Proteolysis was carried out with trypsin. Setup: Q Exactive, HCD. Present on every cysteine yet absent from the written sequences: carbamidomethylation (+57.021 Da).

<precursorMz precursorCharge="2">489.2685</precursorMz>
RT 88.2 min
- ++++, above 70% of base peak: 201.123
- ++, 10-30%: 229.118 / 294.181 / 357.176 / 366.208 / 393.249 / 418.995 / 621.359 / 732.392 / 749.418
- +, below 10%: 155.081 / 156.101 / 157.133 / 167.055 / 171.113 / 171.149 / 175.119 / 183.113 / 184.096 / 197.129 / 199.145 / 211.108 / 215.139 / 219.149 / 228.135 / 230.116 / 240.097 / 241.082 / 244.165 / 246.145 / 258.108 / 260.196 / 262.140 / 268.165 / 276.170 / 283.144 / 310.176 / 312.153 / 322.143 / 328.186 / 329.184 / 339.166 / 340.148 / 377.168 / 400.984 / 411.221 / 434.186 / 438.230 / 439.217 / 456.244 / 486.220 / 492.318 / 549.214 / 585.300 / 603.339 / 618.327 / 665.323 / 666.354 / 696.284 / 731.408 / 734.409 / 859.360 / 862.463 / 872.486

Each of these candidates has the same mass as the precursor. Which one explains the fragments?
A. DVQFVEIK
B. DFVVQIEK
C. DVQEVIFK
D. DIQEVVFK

D = DIQEVVFK. Matched b and y fragment ions: 1 for A, 0 for B, 1 for C and 8 for D.

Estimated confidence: 99%
Labelled peaks: 171.149 (int(VV-CO)), 199.145 (int(VV)), 201.123 (a2), 211.108 (b2-H2O), 229.118 (b2), 240.097 (int(QE-H2O)), 258.108 (int(QE)), 276.170 (y2-H2O), 294.181 (y2), 310.176 (int(EVV-H2O)), 328.186 (int(EVV)), 329.184 (a3), 339.166 (b3-H2O), 340.148 (b3-NH3), 357.176 (b3), 366.208 (y6-H2O++), 393.249 (y3), 456.244 (int(QEVV)), 486.220 (b4), 492.318 (y4), 621.359 (y5), 731.408 (y6-H2O), 732.392 (y6-NH3), 749.418 (y6)